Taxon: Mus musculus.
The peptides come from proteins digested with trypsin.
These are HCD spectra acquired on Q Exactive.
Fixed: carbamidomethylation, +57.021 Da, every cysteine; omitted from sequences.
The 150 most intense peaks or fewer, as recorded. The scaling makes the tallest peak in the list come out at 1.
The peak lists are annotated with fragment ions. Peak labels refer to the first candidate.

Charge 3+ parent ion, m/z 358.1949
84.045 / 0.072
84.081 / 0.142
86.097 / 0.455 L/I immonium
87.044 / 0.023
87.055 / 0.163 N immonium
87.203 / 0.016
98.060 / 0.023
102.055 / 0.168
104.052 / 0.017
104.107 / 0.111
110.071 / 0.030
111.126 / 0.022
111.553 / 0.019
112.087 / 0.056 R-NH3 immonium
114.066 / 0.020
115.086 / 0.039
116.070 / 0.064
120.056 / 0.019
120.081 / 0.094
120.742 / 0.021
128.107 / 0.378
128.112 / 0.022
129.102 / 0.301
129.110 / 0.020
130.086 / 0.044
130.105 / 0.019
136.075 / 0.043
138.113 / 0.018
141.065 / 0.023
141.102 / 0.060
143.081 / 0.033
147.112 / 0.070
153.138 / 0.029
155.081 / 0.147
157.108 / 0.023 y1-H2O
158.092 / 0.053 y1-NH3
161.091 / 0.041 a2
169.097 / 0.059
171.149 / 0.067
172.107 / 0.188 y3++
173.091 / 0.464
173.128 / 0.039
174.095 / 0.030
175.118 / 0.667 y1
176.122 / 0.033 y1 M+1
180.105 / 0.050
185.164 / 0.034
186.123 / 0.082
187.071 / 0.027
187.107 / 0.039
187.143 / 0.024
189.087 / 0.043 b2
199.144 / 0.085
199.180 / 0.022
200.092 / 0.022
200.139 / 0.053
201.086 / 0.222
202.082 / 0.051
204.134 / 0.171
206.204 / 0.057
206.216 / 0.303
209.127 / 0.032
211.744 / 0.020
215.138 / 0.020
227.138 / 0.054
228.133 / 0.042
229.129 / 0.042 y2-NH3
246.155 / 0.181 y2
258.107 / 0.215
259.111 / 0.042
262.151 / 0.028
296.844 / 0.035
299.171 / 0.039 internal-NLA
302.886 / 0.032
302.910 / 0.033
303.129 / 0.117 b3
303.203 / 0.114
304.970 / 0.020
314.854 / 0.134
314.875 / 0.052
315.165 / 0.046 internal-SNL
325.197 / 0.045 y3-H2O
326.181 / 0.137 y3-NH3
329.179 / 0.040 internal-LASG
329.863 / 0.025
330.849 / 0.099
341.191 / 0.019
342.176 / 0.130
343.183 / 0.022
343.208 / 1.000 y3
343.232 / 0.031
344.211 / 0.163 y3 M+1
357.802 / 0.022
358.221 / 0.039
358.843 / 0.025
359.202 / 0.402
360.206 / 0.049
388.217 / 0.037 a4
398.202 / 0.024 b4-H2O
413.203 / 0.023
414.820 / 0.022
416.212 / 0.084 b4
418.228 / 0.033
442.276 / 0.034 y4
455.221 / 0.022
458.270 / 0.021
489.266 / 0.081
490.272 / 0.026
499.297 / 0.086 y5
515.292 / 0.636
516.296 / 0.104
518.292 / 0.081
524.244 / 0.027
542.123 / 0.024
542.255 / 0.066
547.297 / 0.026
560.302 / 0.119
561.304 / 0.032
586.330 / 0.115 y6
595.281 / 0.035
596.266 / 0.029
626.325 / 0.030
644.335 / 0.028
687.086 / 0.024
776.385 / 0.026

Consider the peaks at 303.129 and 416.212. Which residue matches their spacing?
Gap of 113.083 observed, consistent with residue mass 113.084 for leucine or isoleucine (L/I).

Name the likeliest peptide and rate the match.
TSNLASGVPAR - 0.99

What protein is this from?
Ig kappa chain V-IV region S107B (P01680), residues 74 to 84; it is shared, with other genes numbering 16.